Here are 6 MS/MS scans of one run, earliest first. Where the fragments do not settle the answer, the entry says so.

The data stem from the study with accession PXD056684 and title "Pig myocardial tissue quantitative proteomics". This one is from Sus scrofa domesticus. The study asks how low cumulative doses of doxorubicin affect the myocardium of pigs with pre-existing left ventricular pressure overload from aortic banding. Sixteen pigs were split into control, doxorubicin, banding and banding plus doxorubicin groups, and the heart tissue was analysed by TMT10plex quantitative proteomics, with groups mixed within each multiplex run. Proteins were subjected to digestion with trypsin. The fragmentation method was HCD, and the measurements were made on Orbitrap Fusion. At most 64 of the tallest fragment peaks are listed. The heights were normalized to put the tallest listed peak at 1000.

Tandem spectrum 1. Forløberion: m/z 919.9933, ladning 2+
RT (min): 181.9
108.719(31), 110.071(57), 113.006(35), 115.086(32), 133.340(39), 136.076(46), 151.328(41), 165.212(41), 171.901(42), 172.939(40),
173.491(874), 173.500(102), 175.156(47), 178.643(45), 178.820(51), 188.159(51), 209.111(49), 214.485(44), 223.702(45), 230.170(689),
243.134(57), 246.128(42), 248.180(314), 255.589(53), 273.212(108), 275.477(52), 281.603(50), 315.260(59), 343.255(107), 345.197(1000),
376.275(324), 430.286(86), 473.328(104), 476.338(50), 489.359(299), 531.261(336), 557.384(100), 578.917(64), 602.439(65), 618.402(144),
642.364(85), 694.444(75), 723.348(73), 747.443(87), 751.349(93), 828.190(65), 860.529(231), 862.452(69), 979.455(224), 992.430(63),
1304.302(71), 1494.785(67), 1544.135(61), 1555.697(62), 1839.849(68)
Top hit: [TMT6plex]-N[Deamidated]ADGYIDLEELK[TMT6plex]
Certainty: 99%
Modified residues: a TMT 6/10/11-plex tag on the N-terminus, deamidation on N1 and a TMT 6/10/11-plex tag on K12
Order taken from the database: A2-D3, G4-Y5, I6-D7
Explained peaks:
108.719(31) ?, 110.071(57) ?, 113.006(35) ?, 115.086(32) ?, 133.340(39) ?, 136.076(46) Imm-Y, 151.328(41) ?, 165.212(41) ?, 171.901(42) ?, 172.939(40) ?,
173.491(874) ?, 173.500(102) ?, 175.156(47) ?, 178.643(45) ?, 178.820(51) ?, 188.159(51) ?, 209.111(49) ?, 214.485(44) ?, 223.702(45) ?, 230.170(689) cleaved tag,
243.134(57) ?, 246.128(42) ?, 248.180(314) ?, 255.589(53) ?, 273.212(108) ?, 275.477(52) ?, 281.603(50) ?, 315.260(59) ?, 343.255(107) ?, 345.197(1000) b1,
376.275(324) y1, 430.286(86) ?, 473.328(104) ?, 476.338(50) ?, 489.359(299) y2, 531.261(336) b3, 557.384(100) ?, 578.917(64) ?, 602.439(65) ?, 618.402(144) y3,
642.364(85) ?, 694.444(75) ?, 723.348(73) a5, 747.443(87) y4, 751.349(93) b5, 828.190(65) ?, 860.529(231) y5, 862.452(69) ?, 979.455(224) b7, 992.430(63) ?,
1304.302(71) ?, 1494.785(67) y11, 1544.135(61) ?, 1555.697(62) ?, 1839.849(68) ?

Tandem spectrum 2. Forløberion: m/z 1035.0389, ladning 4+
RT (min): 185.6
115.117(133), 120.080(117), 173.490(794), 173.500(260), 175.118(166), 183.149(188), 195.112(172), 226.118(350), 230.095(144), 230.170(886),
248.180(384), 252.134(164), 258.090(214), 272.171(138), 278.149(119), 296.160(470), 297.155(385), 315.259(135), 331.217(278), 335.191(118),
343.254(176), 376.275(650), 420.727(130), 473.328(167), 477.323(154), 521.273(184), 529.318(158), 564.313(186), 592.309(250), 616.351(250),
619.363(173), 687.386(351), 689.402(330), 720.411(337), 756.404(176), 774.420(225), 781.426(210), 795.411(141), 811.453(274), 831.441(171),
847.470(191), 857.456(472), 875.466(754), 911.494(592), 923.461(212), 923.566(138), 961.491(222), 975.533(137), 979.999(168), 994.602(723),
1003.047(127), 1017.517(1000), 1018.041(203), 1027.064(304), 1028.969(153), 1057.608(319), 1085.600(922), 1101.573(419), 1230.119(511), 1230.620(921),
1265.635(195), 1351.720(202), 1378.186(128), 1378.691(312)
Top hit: [TMT6plex]-TPTSASTPIPPTPQAPC[Carbamidomethyl]PAPDAEIRDQDAPLSLLQPR with an M+2 precursor
Certainty: 98%
Modified residues: a TMT 6/10/11-plex tag on the N-terminus and carbamidomethylation on C17
Order taken from the database: P2-T3, P8-I9, P10-T12, P13-Q14, P16-C17, P18-D21, A22-E23, I24-D28, P30-Q35
Explained peaks:
115.117(133) ?, 120.080(117) ?, 173.490(794) ?, 173.500(260) ?, 175.118(166) y1, 183.149(188) ?, 195.112(172) internal-PP, 226.118(350) internal-PQ, 230.095(144) internal-PC[Carbamidomethyl]-CO, 230.170(886) cleaved tag,
248.180(384) ?, 252.134(164) ?, 258.090(214) internal-PC[Carbamidomethyl], 272.171(138) y2, 278.149(119) internal-PPT-H2O, 296.160(470) internal-PPT, 297.155(385) internal-PQA, 315.259(135) ?, 331.217(278) b1, 335.191(118) ?,
343.254(176) ?, 376.275(650) ?, 420.727(130) ?, 473.328(167) ?, 477.323(154) ?, 521.273(184) internal-PPTPQ, 529.318(158) b3, 564.313(186) ?, 592.309(250) internal-PPTPQA, 616.351(250) b4,
619.363(173) ?, 687.386(351) b5, 689.402(330) ?, 720.411(337) ?, 756.404(176) b6-H2O, 774.420(225) b6, 781.426(210) ?, 795.411(141) ?, 811.453(274) y14^2, 831.441(171) ?,
847.470(191) a7, 857.456(472) b7-H2O, 875.466(754) b7, 911.494(592) y16^2, 923.461(212) ?, 923.566(138) y8, 961.491(222) ?, 975.533(137) ?, 979.999(168) ?, 994.602(723) y9,
1003.047(127) ?, 1017.517(1000) ?, 1018.041(203) ?, 1027.064(304) ?, 1028.969(153) ?, 1057.608(319) a9, 1085.600(922) b9, 1101.573(419) y20^2, 1230.119(511) y22^2, 1230.620(921) y22^2 iso1,
1265.635(195) y23^2, 1351.720(202) ?, 1378.186(128) y25^2, 1378.691(312) y25^2 iso1

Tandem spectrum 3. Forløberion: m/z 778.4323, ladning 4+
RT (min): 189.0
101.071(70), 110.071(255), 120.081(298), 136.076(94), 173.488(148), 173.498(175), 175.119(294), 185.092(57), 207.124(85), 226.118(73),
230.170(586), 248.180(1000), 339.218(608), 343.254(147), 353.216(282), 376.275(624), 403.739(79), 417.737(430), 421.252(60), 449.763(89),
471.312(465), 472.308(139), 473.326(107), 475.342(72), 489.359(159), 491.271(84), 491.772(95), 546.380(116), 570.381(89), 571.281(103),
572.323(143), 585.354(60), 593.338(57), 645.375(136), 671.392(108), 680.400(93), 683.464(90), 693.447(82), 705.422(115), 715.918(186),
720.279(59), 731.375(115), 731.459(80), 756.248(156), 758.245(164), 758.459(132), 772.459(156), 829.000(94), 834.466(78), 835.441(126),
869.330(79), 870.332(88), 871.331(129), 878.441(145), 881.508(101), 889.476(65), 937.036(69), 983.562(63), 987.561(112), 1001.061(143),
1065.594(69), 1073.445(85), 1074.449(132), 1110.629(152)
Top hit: [TMT6plex]-VAVAIPNRPPDAILTDTTSLNQAALYR with an M+1 precursor
Certainty: 75%
Alternative assignments: [TMT6plex]-VAVAIPNRPPDAILTDTTSLN[Deamidated]QAALYR (5%); [TMT6plex]-VAVAIPNRPPDAILTDTTSLNQ[Deamidated]AALYR (5%)
Deamidation and a 13C precursor both add about 1 Da.
Explained peaks for the leading candidate:
101.071(70) Imm-Q, 110.071(255) ?, 120.081(298) ?, 136.076(94) Imm-Y, 173.488(148) ?, 173.498(175) ?, 175.119(294) y1, 185.092(57) ?, 207.124(85) ?, 226.118(73) ?,
230.170(586) cleaved tag, 248.180(1000) ?, 339.218(608) ?, 343.254(147) ?, 353.216(282) ?, 376.275(624) ?, 403.739(79) ?, 417.737(430) ?, 421.252(60) ?, 449.763(89) ?,
471.312(465) ?, 472.308(139) ?, 473.326(107) ?, 475.342(72) ?, 489.359(159) ?, 491.271(84) ?, 491.772(95) ?, 546.380(116) ?, 570.381(89) b4, 571.281(103) ?,
572.323(143) ?, 585.354(60) ?, 593.338(57) y5, 645.375(136) ?, 671.392(108) b11-H2O^2, 680.400(93) b11^2, 683.464(90) b5, 693.447(82) ?, 705.422(115) ?, 715.918(186) b12^2,
720.279(59) ?, 731.375(115) ?, 731.459(80) ?, 756.248(156) ?, 758.245(164) ?, 758.459(132) ?, 772.459(156) b13^2, 829.000(94) b14^2, 834.466(78) ?, 835.441(126) y7,
869.330(79) ?, 870.332(88) ?, 871.331(129) ?, 878.441(145) ?, 881.508(101) ?, 889.476(65) ?, 937.036(69) b16^2, 983.562(63) ?, 987.561(112) b17^2, 1001.061(143) ?,
1065.594(69) ?, 1073.445(85) ?, 1074.449(132) ?, 1110.629(152) ?

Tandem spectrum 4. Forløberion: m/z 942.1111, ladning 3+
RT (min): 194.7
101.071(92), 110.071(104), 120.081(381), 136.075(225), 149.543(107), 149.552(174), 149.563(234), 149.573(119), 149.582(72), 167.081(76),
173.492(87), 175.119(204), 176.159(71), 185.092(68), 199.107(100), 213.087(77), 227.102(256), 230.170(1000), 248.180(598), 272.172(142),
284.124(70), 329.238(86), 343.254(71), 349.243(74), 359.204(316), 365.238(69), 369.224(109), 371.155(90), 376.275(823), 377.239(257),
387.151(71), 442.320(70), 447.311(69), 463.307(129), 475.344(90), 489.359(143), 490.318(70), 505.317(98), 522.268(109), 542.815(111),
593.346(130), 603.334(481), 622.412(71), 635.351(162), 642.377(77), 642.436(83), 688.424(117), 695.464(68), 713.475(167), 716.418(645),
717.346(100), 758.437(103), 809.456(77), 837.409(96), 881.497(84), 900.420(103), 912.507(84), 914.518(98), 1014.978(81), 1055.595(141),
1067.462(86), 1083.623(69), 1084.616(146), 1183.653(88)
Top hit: [TMT6plex]-FPELPEIQQNSEDDDSDLYSPR with an M+1 precursor
Certainty: 98%
Modified residues: a TMT 6/10/11-plex tag on the N-terminus
Order taken from the database: P2-E3, P5-I7, Q9-D13, S16-D17
Explained peaks:
101.071(92) Imm-Q, 110.071(104) ?, 120.081(381) Imm-F, 136.075(225) Imm-Y, 149.543(107) ?, 149.552(174) ?, 149.563(234) ?, 149.573(119) ?, 149.582(72) ?, 167.081(76) ?,
173.492(87) ?, 175.119(204) y1, 176.159(71) ?, 185.092(68) ?, 199.107(100) ?, 213.087(77) ?, 227.102(256) ?, 230.170(1000) cleaved tag, 248.180(598) ?, 272.172(142) y2,
284.124(70) ?, 329.238(86) ?, 343.254(71) ?, 349.243(74) a1, 359.204(316) y3, 365.238(69) ?, 369.224(109) ?, 371.155(90) ?, 376.275(823) ?, 377.239(257) b1,
387.151(71) ?, 442.320(70) ?, 447.311(69) ?, 463.307(129) ?, 475.344(90) ?, 489.359(143) ?, 490.318(70) ?, 505.317(98) ?, 522.268(109) y4, 542.815(111) ?,
593.346(130) ?, 603.334(481) b3, 622.412(71) ?, 635.351(162) y5, 642.377(77) ?, 642.436(83) ?, 688.424(117) a4, 695.464(68) ?, 713.475(167) ?, 716.418(645) b4,
717.346(100) ?, 758.437(103) ?, 809.456(77) ?, 837.409(96) y7, 881.497(84) ?, 900.420(103) ?, 912.507(84) ?, 914.518(98) ?, 1014.978(81) ?, 1055.595(141) b7,
1067.462(86) y9, 1083.623(69) ?, 1084.616(146) ?, 1183.653(88) b8

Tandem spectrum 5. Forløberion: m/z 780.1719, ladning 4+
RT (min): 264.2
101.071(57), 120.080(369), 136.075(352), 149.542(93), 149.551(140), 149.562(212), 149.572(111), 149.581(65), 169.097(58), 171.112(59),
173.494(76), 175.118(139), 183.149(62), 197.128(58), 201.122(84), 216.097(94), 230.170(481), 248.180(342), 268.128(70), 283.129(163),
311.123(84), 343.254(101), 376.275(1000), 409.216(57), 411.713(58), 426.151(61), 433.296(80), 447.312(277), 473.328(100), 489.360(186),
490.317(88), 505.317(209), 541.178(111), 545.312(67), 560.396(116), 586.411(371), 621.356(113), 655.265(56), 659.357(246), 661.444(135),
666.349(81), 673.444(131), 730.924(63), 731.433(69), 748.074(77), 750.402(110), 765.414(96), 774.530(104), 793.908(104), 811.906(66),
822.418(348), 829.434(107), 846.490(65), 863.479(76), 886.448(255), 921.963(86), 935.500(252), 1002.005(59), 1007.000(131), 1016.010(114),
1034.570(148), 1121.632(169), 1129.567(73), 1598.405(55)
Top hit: [TMT6plex]-ESVNYLVSQQNMFLIPTSYSPLK[TMT6plex] with an M+1 precursor
Certainty: 75%
Alternative assignments: [TMT6plex]-ESVNYLVSQQN[Deamidated]MFLIPTSYSPLK[TMT6plex] (10%)
Deamidation and a 13C precursor both add about 1 Da.
Explained peaks for the leading candidate:
101.071(57) Imm-Q, 120.080(369) Imm-F, 136.075(352) Imm-Y, 149.542(93) ?, 149.551(140) ?, 149.562(212) ?, 149.572(111) ?, 149.581(65) ?, 169.097(58) ?, 171.112(59) ?,
173.494(76) ?, 175.118(139) ?, 183.149(62) ?, 197.128(58) ?, 201.122(84) ?, 216.097(94) ?, 230.170(481) cleaved tag, 248.180(342) ?, 268.128(70) ?, 283.129(163) ?,
311.123(84) ?, 343.254(101) ?, 376.275(1000) y1, 409.216(57) ?, 411.713(58) ?, 426.151(61) ?, 433.296(80) ?, 447.312(277) ?, 473.328(100) ?, 489.360(186) y2,
490.317(88) ?, 505.317(209) ?, 541.178(111) ?, 545.312(67) b3, 560.396(116) ?, 586.411(371) y3, 621.356(113) ?, 655.265(56) ?, 659.357(246) b4, 661.444(135) ?,
666.349(81) ?, 673.444(131) y4, 730.924(63) ?, 731.433(69) ?, 748.074(77) ?, 750.402(110) ?, 765.414(96) ?, 774.530(104) ?, 793.908(104) ?, 811.906(66) ?,
822.418(348) b5, 829.434(107) ?, 846.490(65) ?, 863.479(76) ?, 886.448(255) ?, 921.963(86) ?, 935.500(252) b6, 1002.005(59) ?, 1007.000(131) ?, 1016.010(114) ?,
1034.570(148) b7, 1121.632(169) y8, 1129.567(73) ?, 1598.405(55) ?

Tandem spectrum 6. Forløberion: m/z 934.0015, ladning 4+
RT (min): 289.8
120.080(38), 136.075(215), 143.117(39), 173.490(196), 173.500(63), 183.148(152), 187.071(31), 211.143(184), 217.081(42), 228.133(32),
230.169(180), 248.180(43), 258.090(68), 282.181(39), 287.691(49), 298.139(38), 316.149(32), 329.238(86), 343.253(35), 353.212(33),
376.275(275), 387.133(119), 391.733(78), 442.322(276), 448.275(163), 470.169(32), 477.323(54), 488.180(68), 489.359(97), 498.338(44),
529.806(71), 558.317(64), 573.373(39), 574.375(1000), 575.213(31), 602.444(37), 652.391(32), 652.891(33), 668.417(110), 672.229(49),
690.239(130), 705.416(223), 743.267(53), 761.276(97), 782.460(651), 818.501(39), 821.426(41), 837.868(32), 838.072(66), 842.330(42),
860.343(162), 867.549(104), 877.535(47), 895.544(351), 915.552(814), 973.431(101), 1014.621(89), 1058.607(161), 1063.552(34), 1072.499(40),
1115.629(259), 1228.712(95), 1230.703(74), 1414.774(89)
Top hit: [TMT6plex]-VLPENIYGIGEPC[Carbamidomethyl]ETSDAVLISEVPLMPTK[TMT6plex] with an M+3 precursor
Certainty: 99%
Modified residues: a TMT 6/10/11-plex tag on the N-terminus, carbamidomethylation on C13 and a TMT 6/10/11-plex tag on K30
Order taken from the database: P3-E4, G10-E11, P12-I21, S22-E23
Explained peaks:
120.080(38) ?, 136.075(215) Imm-Y, 143.117(39) ?, 173.490(196) ?, 173.500(63) ?, 183.148(152) internal-LP-CO, 187.071(31) internal-GE, 211.143(184) internal-LP, 217.081(42) internal-SE, 228.133(32) internal-NI,
230.169(180) cleaved tag, 248.180(43) ?, 258.090(68) internal-PC[Carbamidomethyl], 282.181(39) ?, 287.691(49) y3^2, 298.139(38) internal-SEV-H2O, 316.149(32) internal-SEV, 329.238(86) b1, 343.253(35) ?, 353.212(33) y4^2,
376.275(275) y1, 387.133(119) internal-EPC[Carbamidomethyl], 391.733(78) ?, 442.322(276) b2, 448.275(163) ?, 470.169(32) ?, 477.323(54) y2, 488.180(68) internal-PC[Carbamidomethyl]ET, 489.359(97) ?, 498.338(44) ?,
529.806(71) ?, 558.317(64) ?, 573.373(39) ?, 574.375(1000) y3, 575.213(31) internal-PC[Carbamidomethyl]ETS, 602.444(37) ?, 652.391(32) ?, 652.891(33) ?, 668.417(110) b4, 672.229(49) ?,
690.239(130) internal-PC[Carbamidomethyl]ETSD, 705.416(223) y4, 743.267(53) ?, 761.276(97) ?, 782.460(651) b5, 818.501(39) y5, 821.426(41) ?, 837.868(32) ?, 838.072(66) ?, 842.330(42) ?,
860.343(162) ?, 867.549(104) a6, 877.535(47) b6-H2O, 895.544(351) b6, 915.552(814) y6, 973.431(101) ?, 1014.621(89) y7, 1058.607(161) b7, 1063.552(34) ?, 1072.499(40) ?,
1115.629(259) b8, 1228.712(95) b9, 1230.703(74) y9, 1414.774(89) b11